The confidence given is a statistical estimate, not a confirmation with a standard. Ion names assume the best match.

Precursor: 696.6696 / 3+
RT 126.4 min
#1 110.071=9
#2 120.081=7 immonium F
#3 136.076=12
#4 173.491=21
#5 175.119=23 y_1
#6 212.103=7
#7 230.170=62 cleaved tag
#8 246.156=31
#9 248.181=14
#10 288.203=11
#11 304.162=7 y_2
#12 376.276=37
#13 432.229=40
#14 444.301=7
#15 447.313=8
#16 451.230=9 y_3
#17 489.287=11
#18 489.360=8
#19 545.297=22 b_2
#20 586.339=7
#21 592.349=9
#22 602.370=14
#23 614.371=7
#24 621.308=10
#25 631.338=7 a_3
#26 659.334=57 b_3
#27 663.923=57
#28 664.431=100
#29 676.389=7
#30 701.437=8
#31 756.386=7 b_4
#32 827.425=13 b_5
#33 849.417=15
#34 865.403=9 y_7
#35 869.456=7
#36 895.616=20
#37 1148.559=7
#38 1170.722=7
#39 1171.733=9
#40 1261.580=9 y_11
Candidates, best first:
  (tmt)-WENPAPNNAGLEDFER, probability 99%
Calculated mass: 2086.9911 Da
Precursor mass error: -2.0 ppm
Matched intensity: 32%
Measured neutral mass: 2086.987 Da
Residues the ladder does not order: W1-E2, P6-A9, G10-D13

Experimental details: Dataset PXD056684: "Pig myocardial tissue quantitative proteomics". Species of origin: Sus scrofa domesticus. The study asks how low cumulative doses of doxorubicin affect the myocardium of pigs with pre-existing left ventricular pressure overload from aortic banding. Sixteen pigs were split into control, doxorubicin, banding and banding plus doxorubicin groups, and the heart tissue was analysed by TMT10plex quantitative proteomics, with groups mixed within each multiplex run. Conditions of this sample: strain: Large White; material: myocardial tissue. The protein sample was treated with trypsin for digestion. Acquired on Orbitrap Fusion with HCD.